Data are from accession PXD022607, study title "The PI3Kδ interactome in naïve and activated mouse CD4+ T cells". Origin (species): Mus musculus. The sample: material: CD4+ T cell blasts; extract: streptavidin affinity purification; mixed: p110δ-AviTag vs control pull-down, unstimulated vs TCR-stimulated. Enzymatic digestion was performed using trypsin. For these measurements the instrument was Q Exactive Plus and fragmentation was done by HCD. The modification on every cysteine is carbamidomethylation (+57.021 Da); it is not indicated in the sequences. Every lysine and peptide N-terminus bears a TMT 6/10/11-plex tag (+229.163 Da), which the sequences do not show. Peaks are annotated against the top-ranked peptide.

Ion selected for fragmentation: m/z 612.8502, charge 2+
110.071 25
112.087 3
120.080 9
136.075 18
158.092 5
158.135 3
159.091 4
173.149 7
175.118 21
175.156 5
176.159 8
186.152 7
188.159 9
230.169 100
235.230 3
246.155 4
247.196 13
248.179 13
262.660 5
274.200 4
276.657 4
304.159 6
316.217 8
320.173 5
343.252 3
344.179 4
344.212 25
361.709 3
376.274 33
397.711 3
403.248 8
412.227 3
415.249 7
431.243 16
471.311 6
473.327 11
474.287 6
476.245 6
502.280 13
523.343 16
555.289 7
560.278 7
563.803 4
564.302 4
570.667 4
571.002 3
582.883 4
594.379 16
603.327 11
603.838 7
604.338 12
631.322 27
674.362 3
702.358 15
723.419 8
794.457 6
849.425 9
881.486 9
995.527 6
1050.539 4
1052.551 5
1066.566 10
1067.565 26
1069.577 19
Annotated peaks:
230.169: cleaved tag
376.274: y1
631.322: b4
344.212: b1
431.243: b2
523.343: y2
594.379: y3
702.358: b5
502.280: b3
604.338: prec-17^2
603.327: a4
849.425: b6
120.080: imm(F)
881.486: y6
723.419: y4
403.248: a2
316.217: a1
794.457: y5
474.287: a3
674.362: a5
Call: NSAEAFK [high, 99%]
Modified residues: only the fixed ones; Intensity explained: 52%; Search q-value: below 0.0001; Residues whose order the peaks leave open: none